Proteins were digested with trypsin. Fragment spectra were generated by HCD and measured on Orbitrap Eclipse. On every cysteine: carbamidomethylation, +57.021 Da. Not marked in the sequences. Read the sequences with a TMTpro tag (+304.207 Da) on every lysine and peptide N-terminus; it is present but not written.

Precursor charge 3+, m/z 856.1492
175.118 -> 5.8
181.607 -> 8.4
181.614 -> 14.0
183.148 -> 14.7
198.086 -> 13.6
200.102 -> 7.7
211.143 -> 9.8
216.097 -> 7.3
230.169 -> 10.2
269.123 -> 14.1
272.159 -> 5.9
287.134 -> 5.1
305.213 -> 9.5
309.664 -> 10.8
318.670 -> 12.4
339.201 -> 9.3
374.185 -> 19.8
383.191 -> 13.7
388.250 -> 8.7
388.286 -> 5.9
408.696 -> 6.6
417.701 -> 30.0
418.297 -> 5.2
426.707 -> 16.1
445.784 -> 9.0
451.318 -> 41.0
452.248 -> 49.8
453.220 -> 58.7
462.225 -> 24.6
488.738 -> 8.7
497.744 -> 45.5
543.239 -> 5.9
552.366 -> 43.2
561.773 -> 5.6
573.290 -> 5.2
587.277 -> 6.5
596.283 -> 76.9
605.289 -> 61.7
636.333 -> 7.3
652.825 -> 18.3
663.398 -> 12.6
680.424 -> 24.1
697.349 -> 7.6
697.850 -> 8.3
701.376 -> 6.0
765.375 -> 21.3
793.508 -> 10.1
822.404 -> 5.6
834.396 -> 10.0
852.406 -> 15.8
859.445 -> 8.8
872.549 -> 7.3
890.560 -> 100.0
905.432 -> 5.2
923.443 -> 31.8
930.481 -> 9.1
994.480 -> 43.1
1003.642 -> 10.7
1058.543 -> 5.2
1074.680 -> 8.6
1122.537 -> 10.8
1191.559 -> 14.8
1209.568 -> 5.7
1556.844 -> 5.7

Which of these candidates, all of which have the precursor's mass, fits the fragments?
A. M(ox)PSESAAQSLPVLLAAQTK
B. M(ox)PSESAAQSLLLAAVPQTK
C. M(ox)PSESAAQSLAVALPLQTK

Option C, M(ox)PSESAAQSLAVALPLQTK. For the b and y ions, the match counts are 11 for A, 11 for B and 16 for C.

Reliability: firm, 99%
Fragment ions: y5 890.560 | b1 452.248 | y2 552.366 | b7 994.480 | y1 451.318 | b6 923.443 | y3 680.424 | b4 765.375 | b5 852.406 | b9-H2O 1191.559 | internal-LP-CO 183.148 | internal-AQS-H2O 269.123 | internal-QS-H2O 198.086 | y3-NH3 663.398 | b8 1122.537 | y6 1003.642 | y4 793.508 | b5-H2O 834.396 | internal-LP 211.143 | intact tag 305.213 | internal-PLQ 339.201 | b7-CH4SO 930.481 | y5++ 445.784 | b6-CH4SO 859.445 | y4-H2O++ 388.250 | y7 1074.680 | internal-AQ 200.102 | b3 636.333 | internal-QS 216.097 | y5-H2O 872.549 | b4-CH4SO 701.376 | internal-SLA 272.159 | internal-PSESAA 543.239 | b9 1209.568 | b8-CH4SO 1058.543 | b6-H2O 905.432 | internal-AQS 287.134